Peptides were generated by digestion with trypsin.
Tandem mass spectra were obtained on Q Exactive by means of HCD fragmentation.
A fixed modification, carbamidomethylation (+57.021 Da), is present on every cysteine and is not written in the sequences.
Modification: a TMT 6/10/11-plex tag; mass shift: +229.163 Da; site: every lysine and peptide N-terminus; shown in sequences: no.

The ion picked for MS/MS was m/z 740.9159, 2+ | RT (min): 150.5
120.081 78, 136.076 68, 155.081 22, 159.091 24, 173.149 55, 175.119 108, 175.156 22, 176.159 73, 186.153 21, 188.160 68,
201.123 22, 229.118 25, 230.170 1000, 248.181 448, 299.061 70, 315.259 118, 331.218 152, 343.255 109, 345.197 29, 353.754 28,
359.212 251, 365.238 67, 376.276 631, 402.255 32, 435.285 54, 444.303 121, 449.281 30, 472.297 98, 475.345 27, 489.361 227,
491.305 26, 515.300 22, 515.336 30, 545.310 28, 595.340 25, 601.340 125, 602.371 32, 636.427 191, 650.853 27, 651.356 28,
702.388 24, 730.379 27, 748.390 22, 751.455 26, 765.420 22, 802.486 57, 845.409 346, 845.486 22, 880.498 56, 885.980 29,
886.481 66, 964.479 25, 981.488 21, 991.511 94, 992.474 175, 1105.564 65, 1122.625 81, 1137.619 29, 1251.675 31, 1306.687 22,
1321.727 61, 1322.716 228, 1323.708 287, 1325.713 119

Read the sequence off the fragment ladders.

The neutral mass calculated from the precursor m/z 740.9159 and charge 2+ is 1479.817 Da.

y ladder (C-terminus first), start = water + proton (19.018):
y1 376.276: +357.258 = K(+229.16)
y2 489.361: +113.085 = L/I
y3 636.427: +147.066 = F
y4 751.455: +115.028 = D
y5 880.498: +129.043 = E
y7 1122.625: +242.127 = a gap that fits E + L/I (order open)
Gap from the last y ion to MH+: 358.20 = E with the terminal +229.16

Beginning at a proton (1.007), read the b ions from the N-terminus:
b1 359.212: +358.205 = E with the terminal +229.16
b2 472.297: +113.085 = L/I
b3 601.340: +129.043 = E
b4 730.379: +129.039 = E
b5 845.409: +115.030 = D
b6 992.474: +147.065 = F
b7 1105.564: +113.090 = L/I
Spacing between the final b ion and MH+ minus water: 357.25 = K(+229.16)

Result: ELEEDFIK, 1479.823 Da (calculated). The steps do not tell L from I, so the letters chosen there are not shown by the ladders.

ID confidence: confident, 99%
Identified fragments: 230.170 cleaved tag | 376.276 y1 | 845.409 b5 | 359.212 b1 | 489.361 y2 | 636.427 y3 | 992.474 b6 | 331.218 a1 | 601.340 b3 | 444.303 a2 | 472.297 b2 | 1122.625 y7 | 120.081 F immonium | 1105.564 b7 | 880.498 y5 | 730.379 b4 | 751.455 y4 | 964.479 a6 | 702.388 a4